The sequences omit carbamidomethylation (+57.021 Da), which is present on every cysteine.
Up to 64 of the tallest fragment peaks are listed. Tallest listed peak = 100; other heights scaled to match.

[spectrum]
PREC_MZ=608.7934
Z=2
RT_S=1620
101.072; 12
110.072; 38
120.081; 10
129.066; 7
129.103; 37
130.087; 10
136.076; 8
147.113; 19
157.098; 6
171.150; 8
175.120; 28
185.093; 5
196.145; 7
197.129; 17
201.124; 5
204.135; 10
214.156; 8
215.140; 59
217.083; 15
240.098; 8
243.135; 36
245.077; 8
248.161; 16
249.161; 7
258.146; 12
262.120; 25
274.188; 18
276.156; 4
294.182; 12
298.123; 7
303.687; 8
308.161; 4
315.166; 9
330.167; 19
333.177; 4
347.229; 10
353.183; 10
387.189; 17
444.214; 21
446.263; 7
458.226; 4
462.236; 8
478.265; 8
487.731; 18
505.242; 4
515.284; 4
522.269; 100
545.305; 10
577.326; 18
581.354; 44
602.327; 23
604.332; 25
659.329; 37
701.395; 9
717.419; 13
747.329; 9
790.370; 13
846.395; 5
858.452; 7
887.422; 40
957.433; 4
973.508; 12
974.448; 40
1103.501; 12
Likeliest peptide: IESPMHPYSR
Confidence: confident, 99%
Other possibilities: -
PTMs: none | Intensity explained: 48% | Backbone bonds with an ion: 7 of 9 | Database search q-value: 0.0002 | Precursor neutral mass: 1215.572 Da
Fragment annotation: 175.120 y1; 522.269 y4; 659.329 y5; 790.370 y6; 887.422 y7; 444.214 y7++; 974.448 y8; 487.731 y8++; 1103.501 y9; 243.135 b2; 330.167 b3; 505.242 y4-NH3; 957.433 y8-NH3; 215.140 a2; 157.098 internal-SP-CO; 185.093 internal-SP; 217.083 internal-ES; 110.072 imm. H; 136.076 imm. Y
Likely co-fragmented peptide: LEGNTVGVEAAR, 2+, precursor 608.32. Ions: 545.305 y5; 602.327 y6; 701.395 y7; 973.508 y10

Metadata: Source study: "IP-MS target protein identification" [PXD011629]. Sample conditions: material: SDS-PAGE gel band of immunoprecipitate; treatment: immunoprecipitation with monoclonal antibody; extract: antibody pull-down, in-gel digest. Protein digestion was performed with trypsin. Ion dissociation was performed by HCD.